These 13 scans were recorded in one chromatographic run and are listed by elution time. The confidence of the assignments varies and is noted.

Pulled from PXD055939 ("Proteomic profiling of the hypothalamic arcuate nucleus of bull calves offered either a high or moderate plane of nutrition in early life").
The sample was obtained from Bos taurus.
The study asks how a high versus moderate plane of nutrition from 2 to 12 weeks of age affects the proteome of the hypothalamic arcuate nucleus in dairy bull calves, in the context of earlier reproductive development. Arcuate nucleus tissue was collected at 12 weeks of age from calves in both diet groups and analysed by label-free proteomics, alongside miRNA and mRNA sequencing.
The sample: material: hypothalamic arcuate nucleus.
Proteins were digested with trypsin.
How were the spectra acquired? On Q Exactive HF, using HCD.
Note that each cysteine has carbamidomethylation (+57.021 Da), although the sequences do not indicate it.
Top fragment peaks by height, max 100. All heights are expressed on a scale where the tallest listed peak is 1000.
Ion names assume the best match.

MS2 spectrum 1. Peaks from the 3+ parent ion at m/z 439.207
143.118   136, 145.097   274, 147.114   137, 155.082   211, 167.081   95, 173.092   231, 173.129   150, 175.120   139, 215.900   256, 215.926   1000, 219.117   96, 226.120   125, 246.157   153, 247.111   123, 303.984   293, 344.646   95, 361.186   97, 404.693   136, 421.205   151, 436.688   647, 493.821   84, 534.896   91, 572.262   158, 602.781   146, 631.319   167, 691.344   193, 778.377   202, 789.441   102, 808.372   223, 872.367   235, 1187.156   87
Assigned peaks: 175.12 (y1 +R) | 344.65 (y5^2) | 872.37 (y7 +PS) | 436.69 (y7^2) | 572.26 (y10^2 +ASL) | 173.09 (b2 +AT) | 808.37 (y7-CH4SO) | 155.08 (b2-H2O) | 226.12 (b3-H2O) | 145.10 (a2)
Possible sequences:
1. ATASLPSHNM(ox)DR, 0.90
Mods: oxidation on M10; Backbone bonds with an ion: 4 of 11; Source protein: UBA domain containing 1 (UBAC1, A0AAA9S2J4); Residues: 127-138; Taxon: Bos taurus; Residues the ladder does not order: A1-T2, A3-L5, P6-S7, H8-D11

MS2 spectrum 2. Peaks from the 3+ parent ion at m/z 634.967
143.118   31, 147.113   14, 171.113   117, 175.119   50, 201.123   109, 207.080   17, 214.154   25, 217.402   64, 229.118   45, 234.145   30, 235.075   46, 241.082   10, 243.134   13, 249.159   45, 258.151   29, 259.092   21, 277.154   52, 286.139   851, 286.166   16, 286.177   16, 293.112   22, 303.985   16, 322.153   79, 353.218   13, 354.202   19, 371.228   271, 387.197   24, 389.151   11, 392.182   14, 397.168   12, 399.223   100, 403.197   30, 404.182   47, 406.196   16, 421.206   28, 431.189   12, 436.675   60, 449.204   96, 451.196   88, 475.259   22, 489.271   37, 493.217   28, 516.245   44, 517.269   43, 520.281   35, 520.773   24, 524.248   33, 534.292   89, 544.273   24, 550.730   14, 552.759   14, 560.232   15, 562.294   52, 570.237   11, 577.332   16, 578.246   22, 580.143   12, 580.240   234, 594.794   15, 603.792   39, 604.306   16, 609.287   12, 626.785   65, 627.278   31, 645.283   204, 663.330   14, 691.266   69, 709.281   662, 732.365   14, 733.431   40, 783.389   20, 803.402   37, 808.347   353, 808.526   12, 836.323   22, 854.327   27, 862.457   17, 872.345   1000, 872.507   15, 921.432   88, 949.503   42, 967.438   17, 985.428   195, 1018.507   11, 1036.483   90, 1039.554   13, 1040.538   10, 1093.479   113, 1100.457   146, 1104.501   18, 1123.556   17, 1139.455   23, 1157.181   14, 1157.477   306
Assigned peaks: 175.12 (y1 +R) | 475.26 (y4 +TQA) | 604.31 (y5 +E) | 732.37 (y6 +Q) | 803.40 (y7 +A) | 524.25 (y9^2 +PM(ox)) | 1104.50 (y10 +G) | 552.76 (y10^2) | 259.09 (b2 +EE) | 241.08 (b2-H2O)
Possible sequences:
1. EELEGQLGPM(ox)AQETQAR, 0.90
Mods: oxidation on M10; Backbone bonds with an ion: 8 of 16; Residues the ladder does not order: L3-L7, P9-M10, T14-A16
Likely also present: LGDLYEEEM(ox)R [z=2] - 171.11 (b2) | 286.14 (b3) | 322.15 (y2) | 399.22 (b4) | 451.20 (y3) | 580.24 (y4) | 709.28 (y5) | 872.35 (y6) | 985.43 (y7) | 1100.46 (y8) | 1157.48 (y9)

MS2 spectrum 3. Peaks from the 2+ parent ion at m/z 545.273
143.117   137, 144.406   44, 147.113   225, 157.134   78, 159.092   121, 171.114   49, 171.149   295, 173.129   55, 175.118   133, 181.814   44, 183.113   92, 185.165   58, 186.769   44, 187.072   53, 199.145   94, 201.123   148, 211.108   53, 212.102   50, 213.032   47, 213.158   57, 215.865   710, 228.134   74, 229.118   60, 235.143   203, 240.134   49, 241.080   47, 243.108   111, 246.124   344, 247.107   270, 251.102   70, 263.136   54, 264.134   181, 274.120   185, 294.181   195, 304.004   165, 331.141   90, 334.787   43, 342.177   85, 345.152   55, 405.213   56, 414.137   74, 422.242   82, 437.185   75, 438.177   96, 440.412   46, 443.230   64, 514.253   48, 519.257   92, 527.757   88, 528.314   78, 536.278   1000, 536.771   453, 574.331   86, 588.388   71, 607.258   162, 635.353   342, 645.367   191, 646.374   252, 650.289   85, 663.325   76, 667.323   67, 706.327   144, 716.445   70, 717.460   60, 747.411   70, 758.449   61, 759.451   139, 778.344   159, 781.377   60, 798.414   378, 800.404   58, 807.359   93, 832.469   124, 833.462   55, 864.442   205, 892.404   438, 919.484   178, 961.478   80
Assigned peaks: 147.11 (y1 +K) | 294.18 (y2 +F) | 422.24 (y3 +Q) | 536.28 (y4 +N) | 635.35 (y5 +V) | 798.41 (y6 +Y) | 961.48 (y7 +Y) | 405.21 (y3-NH3) | 519.26 (y4-NH3) | 274.12 (b2-H2O) | 437.19 (b3-H2O) | 650.29 (b5-H2O) | 778.34 (b6-H2O) | 264.13 (a2) | 342.18 (VNQ internal)
Possible sequences:
1. QYYVNQFK, 0.99
Mods: none; Backbone bonds with an ion: 7 of 7; Source protein: RALBP1 associated Eps domain containing 1 (REPS1, F6Q4T4); Residues: 287-294; Taxon: Bos taurus; Residues the ladder does not order: none

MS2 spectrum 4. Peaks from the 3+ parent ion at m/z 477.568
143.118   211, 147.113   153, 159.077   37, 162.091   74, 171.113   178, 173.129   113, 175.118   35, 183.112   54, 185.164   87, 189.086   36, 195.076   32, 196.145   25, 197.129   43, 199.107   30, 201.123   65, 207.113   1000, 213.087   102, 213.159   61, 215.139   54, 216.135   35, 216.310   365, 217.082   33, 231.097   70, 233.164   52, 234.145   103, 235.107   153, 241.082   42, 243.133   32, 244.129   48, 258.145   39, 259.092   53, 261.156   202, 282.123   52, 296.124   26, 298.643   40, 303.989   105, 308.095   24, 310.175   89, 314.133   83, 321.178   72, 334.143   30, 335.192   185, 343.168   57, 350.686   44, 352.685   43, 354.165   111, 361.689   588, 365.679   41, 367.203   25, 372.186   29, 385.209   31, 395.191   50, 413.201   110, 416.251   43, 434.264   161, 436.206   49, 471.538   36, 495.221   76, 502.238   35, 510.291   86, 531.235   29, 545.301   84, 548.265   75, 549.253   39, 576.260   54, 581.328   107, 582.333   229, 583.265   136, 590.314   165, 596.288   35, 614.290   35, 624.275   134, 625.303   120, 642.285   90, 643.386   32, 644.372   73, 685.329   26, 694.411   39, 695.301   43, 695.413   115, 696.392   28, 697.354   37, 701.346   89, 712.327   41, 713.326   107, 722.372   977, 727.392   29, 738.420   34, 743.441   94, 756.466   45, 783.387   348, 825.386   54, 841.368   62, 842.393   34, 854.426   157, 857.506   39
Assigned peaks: 147.11 (y1 +K) | 261.16 (y2 +N) | 590.31 (y5 +LSE) | 243.13 (b2 +EI) | 495.22 (b4 +HD) | 642.29 (b5 +F) | 713.33 (b6 +A) | 244.13 (y2-NH3) | 372.19 (y3-H2O) | 701.35 (y6-NH3) | 350.69 (y6-H2O^2) | 624.28 (b5-H2O) | 215.14 (a2) | 614.29 (a5) | 685.33 (a6)
Possible sequences:
1. EIHDFAQLSENK, 0.90
Mods: none; Backbone bonds with an ion: 7 of 11; Source protein: Paladin (PALD1, A0A3Q1N7G2); Residues: 211-222; Taxon: Bos taurus; Residues the ladder does not order: E1-I2, H3-D4, L8-E10
Likely also present: VASLFDSSK [z=2] - 171.11 (b2) | 234.15 (y2) | 258.15 (b3) | 321.18 (y3) | 436.21 (y4) | 783.39 (y7) | 854.43 (y8)

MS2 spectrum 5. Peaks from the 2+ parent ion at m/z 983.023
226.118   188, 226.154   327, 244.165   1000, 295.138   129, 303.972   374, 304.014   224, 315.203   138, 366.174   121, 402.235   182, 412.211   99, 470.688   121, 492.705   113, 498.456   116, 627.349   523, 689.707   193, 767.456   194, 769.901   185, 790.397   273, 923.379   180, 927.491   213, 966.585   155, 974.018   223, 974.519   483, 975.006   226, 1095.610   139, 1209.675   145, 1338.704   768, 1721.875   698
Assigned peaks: 244.17 (y2 +PK) | 315.20 (y3 +A) | 402.24 (y4 +S) | 627.35 (y6 +PQ) | 769.90 (y14^2) | 966.59 (b9) | 1095.61 (b10 +E) | 1209.68 (b11 +N) | 1338.70 (b12 +E) | 1721.88 (b16) | 226.15 (y2-H2O) | 974.02 (prec-H2O^2) | 974.52 (prec-NH3^2) | 226.12 (PQ internal)
Possible sequences:
1. IIAEALRQAENEPQSAPK, 0.90
Mods: none; Backbone bonds with an ion: 8 of 17; Source protein: Secretogranin-2 (SCG2, P20616); Residues: 112-129; Taxon: Bos taurus; Residues the ladder does not order: I1-E4, A5-A9, P13-Q14, P17-K18

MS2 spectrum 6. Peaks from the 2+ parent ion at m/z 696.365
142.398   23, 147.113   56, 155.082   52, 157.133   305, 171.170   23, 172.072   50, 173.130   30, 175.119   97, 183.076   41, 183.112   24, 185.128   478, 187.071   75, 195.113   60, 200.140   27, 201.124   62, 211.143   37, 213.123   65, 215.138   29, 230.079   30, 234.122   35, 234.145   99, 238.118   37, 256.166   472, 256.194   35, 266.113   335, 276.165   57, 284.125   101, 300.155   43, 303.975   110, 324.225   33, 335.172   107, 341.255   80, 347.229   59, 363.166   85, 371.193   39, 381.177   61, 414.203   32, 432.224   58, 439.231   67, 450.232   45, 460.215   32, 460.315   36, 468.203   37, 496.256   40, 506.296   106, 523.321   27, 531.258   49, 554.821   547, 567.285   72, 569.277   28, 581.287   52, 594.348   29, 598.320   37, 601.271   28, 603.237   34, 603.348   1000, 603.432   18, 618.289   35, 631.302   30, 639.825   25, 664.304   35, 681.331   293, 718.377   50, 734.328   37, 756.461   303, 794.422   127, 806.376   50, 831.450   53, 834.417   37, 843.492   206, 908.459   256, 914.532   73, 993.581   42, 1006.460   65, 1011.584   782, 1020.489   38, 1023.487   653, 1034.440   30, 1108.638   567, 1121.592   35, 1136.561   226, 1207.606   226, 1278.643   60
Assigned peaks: 175.12 (y1 +R) | 276.17 (y2 +T) | 439.23 (y3 +Y) | 567.29 (y4 +Q) | 681.33 (y5 +N) | 794.42 (y6 +L) | 908.46 (y7 +N) | 1023.49 (y8 +D) | 1136.56 (y9 +I) | 1207.61 (y10 +A) | 1278.64 (y11 +A) | 639.83 (y11^2) | 185.13 (b2 +IA) | 256.17 (b3 +A) | 598.32 (b6 +IDN) | 664.30 (y5-NH3) | 1006.46 (y8-NH3) | 581.29 (b6-NH3) | 157.13 (a2) | 300.16 (AID internal) | 371.19 (AAID internal)
Possible sequences:
1. IAAIDNLNQYTR, 0.99
Mods: none; Backbone bonds with an ion: 11 of 11; Residues the ladder does not order: none

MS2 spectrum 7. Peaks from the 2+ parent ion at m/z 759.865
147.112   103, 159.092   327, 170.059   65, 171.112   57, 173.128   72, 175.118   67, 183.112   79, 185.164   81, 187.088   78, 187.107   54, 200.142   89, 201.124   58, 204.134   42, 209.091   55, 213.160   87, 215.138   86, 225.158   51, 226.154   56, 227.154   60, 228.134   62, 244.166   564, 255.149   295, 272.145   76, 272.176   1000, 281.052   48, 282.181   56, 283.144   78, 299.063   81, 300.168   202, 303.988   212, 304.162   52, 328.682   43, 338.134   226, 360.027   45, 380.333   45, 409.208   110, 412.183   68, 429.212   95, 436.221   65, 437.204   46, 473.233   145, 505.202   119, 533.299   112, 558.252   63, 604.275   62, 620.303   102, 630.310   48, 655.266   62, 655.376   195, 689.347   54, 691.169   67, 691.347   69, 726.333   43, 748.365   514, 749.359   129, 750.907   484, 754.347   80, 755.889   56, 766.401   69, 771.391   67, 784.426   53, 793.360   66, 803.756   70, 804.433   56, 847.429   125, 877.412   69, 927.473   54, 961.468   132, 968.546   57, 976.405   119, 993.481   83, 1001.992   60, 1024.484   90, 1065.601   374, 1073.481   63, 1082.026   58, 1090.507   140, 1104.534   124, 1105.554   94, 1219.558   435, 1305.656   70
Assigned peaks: 147.11 (y1 +K) | 244.17 (y2 +P) | 473.23 (y5 +GGD) | 620.30 (y6 +F) | 691.35 (y7 +A) | 748.37 (y8 +G) | 847.43 (y9 +V) | 961.47 (y10 +N) | 1090.51 (y11 +E) | 1219.56 (y12 +E) | 300.17 (b2 +WI) | 429.21 (b3 +E) | 558.25 (b4 +E) | 226.15 (y2-H2O) | 1073.48 (y11-NH3) | 655.27 (b5-NH3) | 754.35 (b6-NH3) | 272.18 (a2) | 228.13 (VGA internal) | 159.09 (W immonium)
Possible sequences:
1. WIEENVGAFGGDPK, 0.99
Mods: none; Backbone bonds with an ion: 10 of 13; Source protein: Carboxylesterase type B domain-containing protein (LOC100300059, A0AAA9TBA1); Residues: 233-246; Taxon: Bos taurus; Residues the ladder does not order: W1-I2, G10-D12

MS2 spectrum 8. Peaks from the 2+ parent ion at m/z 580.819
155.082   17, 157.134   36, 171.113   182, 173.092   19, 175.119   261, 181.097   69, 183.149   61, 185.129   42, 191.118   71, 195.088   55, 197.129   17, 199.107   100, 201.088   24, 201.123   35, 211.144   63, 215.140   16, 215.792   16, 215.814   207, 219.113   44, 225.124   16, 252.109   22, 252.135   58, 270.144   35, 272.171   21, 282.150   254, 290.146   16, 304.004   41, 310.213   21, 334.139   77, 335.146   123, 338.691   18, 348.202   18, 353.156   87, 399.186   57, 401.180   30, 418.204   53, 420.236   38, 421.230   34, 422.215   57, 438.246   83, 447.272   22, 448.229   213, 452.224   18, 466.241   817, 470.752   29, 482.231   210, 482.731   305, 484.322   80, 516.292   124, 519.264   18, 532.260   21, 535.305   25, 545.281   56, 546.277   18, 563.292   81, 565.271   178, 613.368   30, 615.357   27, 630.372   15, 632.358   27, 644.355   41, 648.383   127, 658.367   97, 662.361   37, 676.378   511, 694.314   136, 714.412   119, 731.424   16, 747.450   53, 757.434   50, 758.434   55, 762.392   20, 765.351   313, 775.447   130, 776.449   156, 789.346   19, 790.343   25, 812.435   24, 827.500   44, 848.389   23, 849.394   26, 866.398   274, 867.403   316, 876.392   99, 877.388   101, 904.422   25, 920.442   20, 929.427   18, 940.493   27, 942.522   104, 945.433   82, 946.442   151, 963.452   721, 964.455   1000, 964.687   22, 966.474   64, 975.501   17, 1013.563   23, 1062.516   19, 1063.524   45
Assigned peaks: 175.12 (y1 +R) | 484.32 (y4 +PLV) | 613.37 (y5 +E) | 714.41 (y6 +T) | 827.50 (y7 +I) | 942.52 (y8 +D) | 1013.56 (y9 +A) | 219.11 (b2 +FA) | 334.14 (b3 +D) | 191.12 (a2)
Possible sequences:
1. FADITEPLVR, 0.90
Mods: none; Backbone bonds with an ion: 7 of 9; Source protein: Retrotransposon-like protein 1 (RTL1, Q52QI2); Residues: 812-821; Taxon: Bos taurus; Residues the ladder does not order: P7-V9
Likely also present: HGGTIPIVPTAEFQDR [z=3] - 195.09 (b2) | 252.11 (b3) | 290.15 (y2) | 353.16 (b4) | 418.20 (y3) | 466.24 (b5) | 563.29 (b6) | 565.27 (y4) | 676.38 (b7) | 694.31 (y5) | 765.35 (y6) | 775.45 (b8) | 866.40 (y7) | 963.45 (y8) | 1062.52 (y9)

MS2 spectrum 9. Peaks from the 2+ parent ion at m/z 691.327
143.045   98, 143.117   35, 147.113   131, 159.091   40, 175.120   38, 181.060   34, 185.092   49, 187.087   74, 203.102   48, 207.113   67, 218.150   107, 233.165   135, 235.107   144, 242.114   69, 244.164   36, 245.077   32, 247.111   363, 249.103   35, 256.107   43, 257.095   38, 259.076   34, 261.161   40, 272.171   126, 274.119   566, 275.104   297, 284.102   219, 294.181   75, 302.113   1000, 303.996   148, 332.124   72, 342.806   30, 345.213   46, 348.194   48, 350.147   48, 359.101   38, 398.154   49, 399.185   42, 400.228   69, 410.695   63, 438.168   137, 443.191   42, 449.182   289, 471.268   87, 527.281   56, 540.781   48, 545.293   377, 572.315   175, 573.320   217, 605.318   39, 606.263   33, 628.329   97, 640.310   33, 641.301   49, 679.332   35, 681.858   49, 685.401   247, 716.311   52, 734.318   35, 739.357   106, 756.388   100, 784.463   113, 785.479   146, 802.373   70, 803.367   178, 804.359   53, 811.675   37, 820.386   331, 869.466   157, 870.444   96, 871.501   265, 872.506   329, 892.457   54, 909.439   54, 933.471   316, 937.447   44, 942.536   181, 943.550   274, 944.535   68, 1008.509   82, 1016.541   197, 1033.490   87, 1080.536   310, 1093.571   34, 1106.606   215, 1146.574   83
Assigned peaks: 147.11 (y1 +K) | 218.15 (y2 +A) | 545.29 (y5 +PTE) | 820.39 (y7 +QM(ox)) | 410.70 (y7^2) | 933.47 (y8 +I) | 1080.54 (y9 +F) | 302.11 (b2 +DW) | 449.18 (b3 +F) | 527.28 (y5-H2O) | 628.33 (y6-CH4SO) | 756.39 (y7-CH4SO) | 802.37 (y7-H2O) | 803.37 (y7-NH3) | 869.47 (y8-CH4SO) | 1016.54 (y9-CH4SO) | 284.10 (b2-H2O) | 274.12 (a2) | 399.19 (PTEA internal) | 159.09 (W immonium)
Possible sequences:
1. DWFIQM(ox)PTEAK, 0.99
Mods: oxidation on M6; Backbone bonds with an ion: 6 of 10; Source protein: Microtubule-associated protein (MAP2, F1MEW3); Residues: 429-439; Taxon: Bos taurus; Residues the ladder does not order: D1-W2, Q5-M6, P7-E9

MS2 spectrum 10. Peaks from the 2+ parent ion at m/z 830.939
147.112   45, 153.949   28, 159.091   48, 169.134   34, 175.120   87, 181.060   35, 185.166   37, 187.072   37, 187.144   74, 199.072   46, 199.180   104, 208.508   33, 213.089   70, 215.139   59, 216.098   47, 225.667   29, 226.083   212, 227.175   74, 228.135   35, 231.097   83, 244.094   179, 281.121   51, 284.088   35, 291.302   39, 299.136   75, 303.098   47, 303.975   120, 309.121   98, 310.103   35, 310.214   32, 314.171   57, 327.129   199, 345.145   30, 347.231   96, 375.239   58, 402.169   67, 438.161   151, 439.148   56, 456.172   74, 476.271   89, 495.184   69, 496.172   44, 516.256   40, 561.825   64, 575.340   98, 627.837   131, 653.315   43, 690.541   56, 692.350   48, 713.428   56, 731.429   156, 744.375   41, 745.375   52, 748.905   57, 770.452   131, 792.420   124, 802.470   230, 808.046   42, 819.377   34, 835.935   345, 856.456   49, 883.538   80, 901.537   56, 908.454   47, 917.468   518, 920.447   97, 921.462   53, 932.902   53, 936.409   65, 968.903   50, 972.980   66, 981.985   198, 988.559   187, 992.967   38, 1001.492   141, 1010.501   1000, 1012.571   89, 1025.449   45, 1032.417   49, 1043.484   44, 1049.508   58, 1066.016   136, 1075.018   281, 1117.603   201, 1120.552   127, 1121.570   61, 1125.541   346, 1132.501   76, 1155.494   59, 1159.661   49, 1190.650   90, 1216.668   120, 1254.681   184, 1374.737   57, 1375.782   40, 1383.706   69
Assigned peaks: 175.12 (y1 +R) | 375.24 (y3 +SI) | 713.43 (y6 +PLQ) | 770.45 (y7 +G) | 883.54 (y8 +L) | 1012.57 (y9 +E) | 1159.66 (y10 +F) | 1216.67 (y11 +G) | 1374.74 (y13 +GT) | 327.13 (b4-NH3)
Possible sequences:
1. SAQGTGFELGPLQSIR, 0.90
Mods: none; Backbone bonds with an ion: 9 of 15; Source protein: Palmitoyltransferase ZDHHC5 (ZDHHC5, E1BLT8); Residues: 432-447; Taxon: Bos taurus; Residues the ladder does not order: S1-Q3, G4-T5, P11-Q13, S14-I15

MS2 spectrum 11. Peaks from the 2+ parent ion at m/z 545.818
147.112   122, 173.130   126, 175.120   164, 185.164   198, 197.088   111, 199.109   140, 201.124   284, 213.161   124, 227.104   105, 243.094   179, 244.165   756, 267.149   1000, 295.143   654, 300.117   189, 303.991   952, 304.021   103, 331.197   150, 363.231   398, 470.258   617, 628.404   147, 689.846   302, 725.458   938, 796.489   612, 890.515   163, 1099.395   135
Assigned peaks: 147.11 (y1 +K) | 244.17 (y2 +P) | 331.20 (y3 +S) | 628.40 (y6 +AIL) | 725.46 (y7 +P) | 363.23 (y7^2) | 796.49 (y8 +A) | 295.14 (b2 +FF) | 267.15 (a2) | 173.13 (LS-CO internal) | 201.12 (LS internal)
Possible sequences:
1. FFAPAILSPK, 0.99
Mods: none; Backbone bonds with an ion: 6 of 9; Source protein: RAS protein activator like 1 (RASAL1, A0A3Q1N802); Residues: 497-506; Taxon: Bos taurus; Residues the ladder does not order: A5-L7

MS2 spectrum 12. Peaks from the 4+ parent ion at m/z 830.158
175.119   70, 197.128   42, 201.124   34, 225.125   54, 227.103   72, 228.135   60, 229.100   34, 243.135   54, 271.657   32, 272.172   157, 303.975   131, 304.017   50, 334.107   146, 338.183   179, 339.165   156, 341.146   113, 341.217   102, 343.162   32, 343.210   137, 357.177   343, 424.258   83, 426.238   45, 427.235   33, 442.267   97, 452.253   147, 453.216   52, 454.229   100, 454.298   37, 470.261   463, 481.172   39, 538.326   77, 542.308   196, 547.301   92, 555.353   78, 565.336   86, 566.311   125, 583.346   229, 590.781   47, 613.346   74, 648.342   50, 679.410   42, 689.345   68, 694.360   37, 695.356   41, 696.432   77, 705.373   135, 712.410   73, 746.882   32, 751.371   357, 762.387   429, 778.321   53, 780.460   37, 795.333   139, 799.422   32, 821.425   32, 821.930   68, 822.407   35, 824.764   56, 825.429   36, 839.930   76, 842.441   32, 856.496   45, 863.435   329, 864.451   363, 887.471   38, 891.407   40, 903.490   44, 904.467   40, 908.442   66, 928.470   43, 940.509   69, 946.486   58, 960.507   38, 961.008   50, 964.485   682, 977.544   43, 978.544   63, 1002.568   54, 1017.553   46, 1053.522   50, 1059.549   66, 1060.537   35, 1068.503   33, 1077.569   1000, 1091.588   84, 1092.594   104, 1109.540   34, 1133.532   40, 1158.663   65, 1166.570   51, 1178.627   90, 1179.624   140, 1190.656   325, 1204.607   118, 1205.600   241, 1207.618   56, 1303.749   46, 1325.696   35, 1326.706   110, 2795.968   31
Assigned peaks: 175.12 (y1 +R) | 542.31 (y5) | 271.66 (y5^2) | 613.35 (y6 +A) | 712.41 (y7 +V) | 940.51 (y9 +PM) | 228.14 (b2 +VQ) | 694.36 (b7-H2O) | 751.37 (b8-H2O)
Possible sequences:
1. VQALNDAGFAPEPAAVMGHSGEDLPMVAPGNVR, 0.60
2. another sequence or form, 0.40
Likely also present: DAM(ox)FSNLIGQLDYR [z=2] - 334.11 (b3) | 338.18 (y2) | 795.33 (b7) | 977.54 (y8) | 1091.59 (y9) | 1178.63 (y10) | 1325.70 (y11)

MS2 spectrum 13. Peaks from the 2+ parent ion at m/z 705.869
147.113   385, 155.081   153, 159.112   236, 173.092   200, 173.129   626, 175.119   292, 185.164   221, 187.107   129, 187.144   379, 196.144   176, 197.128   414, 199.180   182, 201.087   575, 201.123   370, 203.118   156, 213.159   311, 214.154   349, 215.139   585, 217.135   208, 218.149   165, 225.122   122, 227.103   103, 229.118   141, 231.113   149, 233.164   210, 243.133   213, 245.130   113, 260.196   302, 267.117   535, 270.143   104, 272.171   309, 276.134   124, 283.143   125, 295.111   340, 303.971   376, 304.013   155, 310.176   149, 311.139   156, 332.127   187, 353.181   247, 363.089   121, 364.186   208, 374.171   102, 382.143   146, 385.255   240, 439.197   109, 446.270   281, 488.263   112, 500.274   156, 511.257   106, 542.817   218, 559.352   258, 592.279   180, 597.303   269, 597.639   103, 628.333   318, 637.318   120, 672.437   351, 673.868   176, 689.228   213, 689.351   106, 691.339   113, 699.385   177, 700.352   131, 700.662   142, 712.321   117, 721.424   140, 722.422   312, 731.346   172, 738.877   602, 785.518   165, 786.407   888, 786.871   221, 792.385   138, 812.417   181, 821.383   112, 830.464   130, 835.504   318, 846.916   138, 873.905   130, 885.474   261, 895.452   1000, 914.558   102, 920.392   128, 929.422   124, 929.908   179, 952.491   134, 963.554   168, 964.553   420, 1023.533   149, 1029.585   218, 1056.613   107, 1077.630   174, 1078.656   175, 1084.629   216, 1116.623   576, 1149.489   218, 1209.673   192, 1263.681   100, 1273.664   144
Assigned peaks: 175.12 (y1 +R) | 446.27 (y4 +SLA) | 559.35 (y5 +L) | 672.44 (y6 +L) | 785.52 (y7 +I) | 914.56 (y8 +E) | 1029.59 (y9 +D) | 1116.62 (y10 +S) | 1263.68 (y11 +F) | 295.11 (b2 +M(ox)F) | 382.14 (b3 +S) | 231.11 (b2-CH4SO) | 267.12 (a2) | 673.87 (prec-CH4SO^2)
Possible sequences:
1. M(ox)FSDEILLSLAR, 0.90
Mods: oxidation on M1; Backbone bonds with an ion: 9 of 11; Source protein: Protein O-glucosyltransferase 3 (POGLUT3, A0ABI0NR43); Residues: 277-288; Taxon: Bos taurus; Residues the ladder does not order: S9-A11